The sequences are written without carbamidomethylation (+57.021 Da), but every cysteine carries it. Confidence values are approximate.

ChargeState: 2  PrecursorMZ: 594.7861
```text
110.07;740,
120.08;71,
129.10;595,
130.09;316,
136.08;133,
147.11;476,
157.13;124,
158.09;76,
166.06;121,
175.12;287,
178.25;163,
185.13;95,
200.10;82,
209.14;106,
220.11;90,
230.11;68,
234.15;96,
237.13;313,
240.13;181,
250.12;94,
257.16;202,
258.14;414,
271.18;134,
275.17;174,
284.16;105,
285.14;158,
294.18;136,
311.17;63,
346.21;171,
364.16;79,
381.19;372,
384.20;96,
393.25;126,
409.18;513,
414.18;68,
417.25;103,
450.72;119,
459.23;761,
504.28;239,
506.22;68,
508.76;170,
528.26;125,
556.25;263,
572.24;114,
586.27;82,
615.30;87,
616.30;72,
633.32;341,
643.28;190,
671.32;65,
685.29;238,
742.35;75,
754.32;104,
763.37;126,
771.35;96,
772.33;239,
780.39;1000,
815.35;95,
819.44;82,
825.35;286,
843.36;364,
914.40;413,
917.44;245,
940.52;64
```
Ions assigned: y1 (147.11) | y2 (275.17) | y3 (346.21) | y4 (417.25) | y5 (504.28) | y6 (633.32) | y7 (780.39) | y8 (917.44) | y8++ (459.23) | y9++ (508.76) | b4 (409.18) | b5 (556.25) | b6 (685.29) | b7 (772.33) | b8 (843.36) | b9 (914.40) | y1-H2O (129.10) | y1-NH3 (130.09) | y2-H2O (257.16) | y2-NH3 (258.14) | y6-H2O (615.30) | y6-NH3 (616.30) | y7-NH3 (763.37) | y8-NH3++ (450.72) | b7-H2O (754.32) | b8-H2O (825.35) | a4 (381.19) | precursor-NH3++ (586.27) | AQ internal (200.10) | VH-CO internal (209.14) | SAA internal (230.11) | VH internal (237.13) | HF internal (285.14) | VHF internal (384.20) | HFE internal (414.18) | imm. H (110.07) | imm. F (120.08)
Peptide: GDVHFESAAQK [high, 99%]
Chemical formula: C51H77N15O18 | Theoretical neutral mass: 1187.5571 Da | Precursor mass error: +0.5 ppm | Intensity explained: 77% | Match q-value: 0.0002 | From protein: Bifunctional protein FolD (folD, Q2RIB4) | Residues: 241-251 | Residues the ladder does not order: G1-D2

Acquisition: The material is from Moorella thermoacetica ATCC 39073. Conditions of this sample: strain: ATCC 39073. The sample was digested using trypsin. Note that the data were acquired on Orbitrap Fusion Lumos with HCD fragmentation.